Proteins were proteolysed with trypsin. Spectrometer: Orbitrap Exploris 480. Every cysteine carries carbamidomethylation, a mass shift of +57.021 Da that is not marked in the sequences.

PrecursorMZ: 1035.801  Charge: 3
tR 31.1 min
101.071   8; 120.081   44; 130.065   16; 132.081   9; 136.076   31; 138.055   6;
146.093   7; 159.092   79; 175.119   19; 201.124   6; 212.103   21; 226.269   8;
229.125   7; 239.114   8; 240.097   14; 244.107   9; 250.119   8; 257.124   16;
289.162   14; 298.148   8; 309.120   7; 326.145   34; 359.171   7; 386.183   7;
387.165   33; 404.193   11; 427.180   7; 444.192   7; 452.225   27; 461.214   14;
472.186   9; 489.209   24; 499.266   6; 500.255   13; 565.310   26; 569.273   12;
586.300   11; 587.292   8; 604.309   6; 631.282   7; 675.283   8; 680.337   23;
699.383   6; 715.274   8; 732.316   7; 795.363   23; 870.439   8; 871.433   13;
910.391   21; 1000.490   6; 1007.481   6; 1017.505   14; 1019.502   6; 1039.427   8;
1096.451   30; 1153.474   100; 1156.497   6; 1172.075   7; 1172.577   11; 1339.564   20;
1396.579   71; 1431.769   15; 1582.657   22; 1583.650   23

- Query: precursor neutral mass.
  It comes to 3104.381 Da, via (m/z − 1.00728) × 3.

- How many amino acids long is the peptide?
  It contains 26 residues.

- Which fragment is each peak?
  1153.474 [y10] | 159.092 [immonium W] | 1396.579 [y12] | 120.081 [immonium F] | 326.145 [internal-PNN] | 387.165 [b3-NH3] | 136.076 [immonium Y] | 1096.451 [y9] | 452.225 [y3] | 565.310 [y4] | 489.209 [internal-PNNY] | 1583.650 [y13+i] | 680.337 [y5] | 795.363 [y6] | 1582.657 [y13] | 910.391 [y7] | 212.103 [internal-PN] | 1339.564 [y11] | 175.119 [y1] | 257.124 [b2] | 240.097 [b2-NH3] | 289.162 [y2] | 871.433 [b8-NH3] | 500.255 [b4-NH3] | 404.193 [b3] | 586.300 [b5-H2O] | 244.107 [internal-WG] | 1039.427 [y8] | 101.071 [a1] | 870.439 [b8-H2O] | 239.114 [b2-H2O] | 386.183 [b3-H2O] | 359.171 [internal-FPN] | 604.309 [b5] | 699.383 [b6-H2O] | 201.124 [internal-LS] | 499.266 [b4-H2O]

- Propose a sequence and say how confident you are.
  QQFLSINGFPNNYWGWGGEDDDIYNR (near certain, 99%)

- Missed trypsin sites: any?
  It has none.